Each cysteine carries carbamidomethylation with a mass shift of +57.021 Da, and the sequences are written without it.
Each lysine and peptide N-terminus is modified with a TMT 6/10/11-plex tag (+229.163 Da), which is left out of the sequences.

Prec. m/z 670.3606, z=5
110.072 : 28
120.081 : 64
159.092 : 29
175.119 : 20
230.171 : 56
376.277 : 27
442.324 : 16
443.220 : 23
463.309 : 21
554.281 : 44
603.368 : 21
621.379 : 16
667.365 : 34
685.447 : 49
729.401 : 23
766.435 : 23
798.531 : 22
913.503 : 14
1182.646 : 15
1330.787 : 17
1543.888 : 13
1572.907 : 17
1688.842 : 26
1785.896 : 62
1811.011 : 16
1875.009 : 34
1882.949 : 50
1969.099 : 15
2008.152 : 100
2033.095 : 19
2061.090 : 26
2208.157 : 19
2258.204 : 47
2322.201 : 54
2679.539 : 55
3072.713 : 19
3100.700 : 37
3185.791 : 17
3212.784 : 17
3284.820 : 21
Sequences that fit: {"VTM(+15.99)LRPKEDENSWFNLFVIHQNR": "90%"}
Precursor error: +0.5 ppm
Share of listed intensity explained: 48%
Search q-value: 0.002
Protein match: Double-strand break repair protein MRE11 (MRE11, P49959)
Position in protein: 198-220
Organism: Homo sapiens
Neutral mass: 3346.767 Da
Order not fixed by the main ion series: V1-S12, H20-N22
Labelled peaks: 110.07 = H immonium | 120.08 = F immonium | 159.09 = W immonium | 175.12 = y1 | 230.17 = whole tag | 554.28 = y4 | 667.37 = y5 | 766.44 = y6 | 913.50 = y7 | 1785.90 = y14-H2O | 1811.01 = b12-CH4SO | 1875.01 = b12 | 2033.10 = a13 | 2061.09 = b13 | 2208.16 = b14 | 2258.20 = b15-CH4SO | 2322.20 = b15

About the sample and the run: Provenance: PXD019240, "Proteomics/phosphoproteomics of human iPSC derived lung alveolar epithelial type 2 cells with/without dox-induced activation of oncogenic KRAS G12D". Species: Homo sapiens. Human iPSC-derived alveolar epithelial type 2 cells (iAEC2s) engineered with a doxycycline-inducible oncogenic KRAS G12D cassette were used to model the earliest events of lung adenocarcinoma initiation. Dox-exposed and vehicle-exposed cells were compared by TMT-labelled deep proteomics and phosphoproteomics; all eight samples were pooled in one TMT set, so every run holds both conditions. Recorded for this sample: strain: iPSC line with NKX2-1 GFP and SFTPC tdTomato reporters; material: iPSC-derived alveolar epithelial type 2 cells; genotype: doxycycline-inducible KRAS G12D in AAVS1; extract: whole proteome; tmt mix: doxycycline vs vehicle. The proteins had been digested by trypsin. MS/MS acquired on Q Exactive HF-X. Fragment m/z values are singly charged equivalents where a charge could be assigned, and as recorded otherwise.